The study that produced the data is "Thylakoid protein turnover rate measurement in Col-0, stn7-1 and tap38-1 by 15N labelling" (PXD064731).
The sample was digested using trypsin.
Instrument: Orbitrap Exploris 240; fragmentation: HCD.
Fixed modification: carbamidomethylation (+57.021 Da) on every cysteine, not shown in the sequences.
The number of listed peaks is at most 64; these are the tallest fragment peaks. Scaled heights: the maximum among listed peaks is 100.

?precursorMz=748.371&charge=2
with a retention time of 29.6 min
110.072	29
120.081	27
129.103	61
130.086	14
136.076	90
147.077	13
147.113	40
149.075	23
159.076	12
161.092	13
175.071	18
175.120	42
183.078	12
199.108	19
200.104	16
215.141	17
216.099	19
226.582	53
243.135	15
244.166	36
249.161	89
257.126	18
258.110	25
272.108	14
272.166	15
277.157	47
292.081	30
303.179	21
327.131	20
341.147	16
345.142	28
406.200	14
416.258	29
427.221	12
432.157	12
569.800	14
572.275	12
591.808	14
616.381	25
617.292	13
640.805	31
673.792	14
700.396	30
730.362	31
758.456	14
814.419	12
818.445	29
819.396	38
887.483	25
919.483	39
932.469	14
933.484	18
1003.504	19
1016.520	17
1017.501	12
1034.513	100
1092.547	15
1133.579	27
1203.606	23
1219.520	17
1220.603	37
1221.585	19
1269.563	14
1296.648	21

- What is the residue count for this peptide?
  14 amino acid residues.

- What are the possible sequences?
  SSTSVDTSDSLLRQ
Conf.: confident, 99%

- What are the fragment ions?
  y(1) (147.077) | b(2) (175.071) | b(3)-H2O (258.110) | y(2) (303.179) | b(4)-H2O (345.142) | y(3) (416.258) | y(5) (616.381) | y(7) (818.445) | y(8) (919.483) | y(9)-H2O (1016.520) | y(9)-NH3 (1017.501) | y(9) (1034.513) | y(10) (1133.579) | y(11)-NH3 (1203.606) | y(11) (1220.603)

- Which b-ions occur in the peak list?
  b2.